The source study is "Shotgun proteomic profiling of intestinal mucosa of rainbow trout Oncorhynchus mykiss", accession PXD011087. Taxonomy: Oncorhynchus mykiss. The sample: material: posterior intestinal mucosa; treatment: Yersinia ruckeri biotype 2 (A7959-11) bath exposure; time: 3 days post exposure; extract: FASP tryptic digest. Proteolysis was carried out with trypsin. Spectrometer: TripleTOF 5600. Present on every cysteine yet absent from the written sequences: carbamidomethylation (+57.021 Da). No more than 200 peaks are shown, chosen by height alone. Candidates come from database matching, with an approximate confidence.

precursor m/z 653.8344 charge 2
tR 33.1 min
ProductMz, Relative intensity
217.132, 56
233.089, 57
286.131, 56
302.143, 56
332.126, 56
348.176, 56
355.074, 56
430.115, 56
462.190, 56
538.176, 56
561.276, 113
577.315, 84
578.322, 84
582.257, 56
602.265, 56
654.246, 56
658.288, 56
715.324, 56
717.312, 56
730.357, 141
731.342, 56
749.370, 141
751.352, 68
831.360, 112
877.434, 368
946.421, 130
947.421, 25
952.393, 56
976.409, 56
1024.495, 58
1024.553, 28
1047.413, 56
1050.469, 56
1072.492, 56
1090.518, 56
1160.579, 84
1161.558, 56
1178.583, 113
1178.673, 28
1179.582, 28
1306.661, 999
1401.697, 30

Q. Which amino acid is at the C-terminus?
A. That is lysine (K).

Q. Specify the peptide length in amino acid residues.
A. It has 13 residues.

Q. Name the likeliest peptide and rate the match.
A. KGPFGAGDSETLK (secure)

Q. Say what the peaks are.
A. [(561.276, "y11++"), (577.315, "y5"), (730.357, "b8"), (749.370, "y7"), (877.434, "y9"), (946.421, "b10"), (947.421, "b10 isotope"), (1024.495, "y10"), (1160.579, "b12"), (1161.558, "y12-NH3"), (1178.583, "y12"), (1179.582, "y12 isotope"), (1306.661, "precursor")]

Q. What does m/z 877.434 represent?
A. At m/z 877.434: y9, corresponding to the last 9 residues (GAGDSETLK), charge 1+.

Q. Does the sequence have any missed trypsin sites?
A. The count is 1, after K1.